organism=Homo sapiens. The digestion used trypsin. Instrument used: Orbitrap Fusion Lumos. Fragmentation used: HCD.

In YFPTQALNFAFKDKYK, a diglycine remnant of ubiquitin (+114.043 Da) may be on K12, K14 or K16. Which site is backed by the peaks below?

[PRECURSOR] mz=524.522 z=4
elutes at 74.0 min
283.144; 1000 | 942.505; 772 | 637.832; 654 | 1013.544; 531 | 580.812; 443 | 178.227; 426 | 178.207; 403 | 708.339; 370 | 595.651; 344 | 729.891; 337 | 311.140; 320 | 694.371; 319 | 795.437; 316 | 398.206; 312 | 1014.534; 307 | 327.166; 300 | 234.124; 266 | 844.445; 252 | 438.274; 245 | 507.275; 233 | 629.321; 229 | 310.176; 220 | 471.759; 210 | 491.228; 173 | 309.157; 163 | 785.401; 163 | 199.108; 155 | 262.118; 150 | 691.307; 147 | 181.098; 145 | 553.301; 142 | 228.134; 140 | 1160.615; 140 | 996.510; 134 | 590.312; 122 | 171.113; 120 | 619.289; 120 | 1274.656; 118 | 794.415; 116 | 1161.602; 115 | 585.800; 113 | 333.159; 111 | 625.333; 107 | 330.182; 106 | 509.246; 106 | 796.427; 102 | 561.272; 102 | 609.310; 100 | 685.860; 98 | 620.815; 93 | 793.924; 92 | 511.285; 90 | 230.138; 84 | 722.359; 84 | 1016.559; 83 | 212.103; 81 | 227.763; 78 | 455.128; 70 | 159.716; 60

The modification is assigned to K12: YFPTQALNFAFK(+114.04)DKYK. The ion evidence from y3 at 438.274 and y4 at 553.301 matches a modified K12 and not a modification on K14. The evidence from y2 at 310.176, y3 at 438.274 and y4 at 553.301 fits K12 and not K16.

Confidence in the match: confident
Annotated peaks: 283.14 a2; 942.51 y6; 637.83 y9++; 1013.54 y7; 580.81 y8++; 708.34 b6; 595.65 y14+++; 729.89 y11++; 311.14 b2; 694.37 y10++; 795.44 y5; 398.21 internal PTQA; 327.17 internal PTQ; 234.12 internal NF-CO; 844.45 y13++; 438.27 y3; 507.28 y7++; 629.32 y9-NH3++; 310.18 y2; 471.76 y6++; 491.23 b4-H2O; 309.16 internal PTQ-H2O; 785.40 y12-NH3++; 199.11 internal PT; 262.12 internal NF; 691.31 b6-NH3; 181.10 internal PT-H2O; 553.30 y4; 228.13 internal LN; 1160.62 y8; 996.51 y7-NH3; 171.11 internal PT-CO; 619.29 b5-H2O; 1274.66 y9; 333.16 internal NFA; 625.33 internal PTQALN; 509.25 b4; 685.86 y10-NH3++; 793.92 y12++; 511.29 internal PTQAL